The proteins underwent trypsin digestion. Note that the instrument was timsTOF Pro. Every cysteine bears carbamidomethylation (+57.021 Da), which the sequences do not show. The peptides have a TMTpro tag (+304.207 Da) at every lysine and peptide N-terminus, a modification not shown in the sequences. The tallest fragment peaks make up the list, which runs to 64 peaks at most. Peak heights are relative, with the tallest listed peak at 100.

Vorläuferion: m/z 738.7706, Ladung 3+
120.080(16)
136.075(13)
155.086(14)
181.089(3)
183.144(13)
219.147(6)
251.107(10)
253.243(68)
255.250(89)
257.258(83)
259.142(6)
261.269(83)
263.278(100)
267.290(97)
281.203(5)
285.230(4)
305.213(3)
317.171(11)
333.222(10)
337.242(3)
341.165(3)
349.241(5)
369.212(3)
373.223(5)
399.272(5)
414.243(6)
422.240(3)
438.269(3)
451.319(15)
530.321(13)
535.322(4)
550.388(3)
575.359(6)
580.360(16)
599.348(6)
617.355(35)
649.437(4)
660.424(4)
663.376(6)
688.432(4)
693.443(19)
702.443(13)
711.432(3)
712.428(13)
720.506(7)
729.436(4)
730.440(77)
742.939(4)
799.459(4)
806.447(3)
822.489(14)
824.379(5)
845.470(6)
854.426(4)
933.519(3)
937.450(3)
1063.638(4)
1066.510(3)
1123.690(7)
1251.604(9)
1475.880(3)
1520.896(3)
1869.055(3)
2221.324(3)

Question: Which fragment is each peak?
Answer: b5 730.440, b4 617.355, y3 693.443, y2 580.360, y1 451.319, y4 822.489, b5-H2O 712.428, b3 530.321, a5 702.443, internal-PPLNLQ 663.376, b4-H2O 599.348, internal-PPLNL 535.322, y10 2+ 742.939, y6 1063.638, internal-ASLP 369.212, cleaved tag 305.213, y5-NH3 933.519, internal-PPLN 422.240, internal-PLNL 438.269

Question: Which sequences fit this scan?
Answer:
#1 PGASLPPLNLQELEK: very strong, 99%

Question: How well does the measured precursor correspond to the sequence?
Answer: The expected m/z is 738.7712, making the error -0.8 ppm.

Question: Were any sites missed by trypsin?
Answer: The peptide contains none.

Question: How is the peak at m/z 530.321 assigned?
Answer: What appears at m/z 530.321 is b3, namely the first 3 residues (PGA), charge 1+.